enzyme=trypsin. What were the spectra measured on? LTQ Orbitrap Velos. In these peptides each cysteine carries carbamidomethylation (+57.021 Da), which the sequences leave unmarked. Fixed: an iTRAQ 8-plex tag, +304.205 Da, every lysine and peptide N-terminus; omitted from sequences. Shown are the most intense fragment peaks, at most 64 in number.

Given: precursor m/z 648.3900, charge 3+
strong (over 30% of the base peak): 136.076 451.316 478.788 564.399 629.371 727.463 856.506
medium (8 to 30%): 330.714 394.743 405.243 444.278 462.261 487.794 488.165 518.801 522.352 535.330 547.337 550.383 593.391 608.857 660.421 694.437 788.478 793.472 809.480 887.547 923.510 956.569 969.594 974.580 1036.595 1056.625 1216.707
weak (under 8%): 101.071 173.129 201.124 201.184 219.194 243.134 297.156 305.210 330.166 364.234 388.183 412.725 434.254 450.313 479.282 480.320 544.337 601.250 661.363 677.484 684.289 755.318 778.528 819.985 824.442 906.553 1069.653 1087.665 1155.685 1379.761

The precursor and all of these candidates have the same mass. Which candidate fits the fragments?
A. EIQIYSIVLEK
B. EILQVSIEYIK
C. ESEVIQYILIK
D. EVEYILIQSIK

The answer is B, EILQVSIEYIK. The b and y ions that match come to 5 for A, 17 for B, 5 for C and 4 for D.

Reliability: secure, 99%
Marked peaks: imm. Q (101.071), imm. Y (136.076), internal SI-CO (173.129), internal SI (201.124), internal IE (243.134), cleaved tag (305.210), internal SIE (330.166), y3++ (364.234), b1 (434.254), y1 (451.316), b2 (547.337), y2 (564.399), b3 (660.421), y3 (727.463), b4 (788.478), y4 (856.506), b5 (887.547), b6-H2O (956.569), y5 (969.594), b6 (974.580), y6 (1056.625), b7-H2O (1069.653), b7 (1087.665), y7 (1155.685), b8 (1216.707), b9 (1379.761)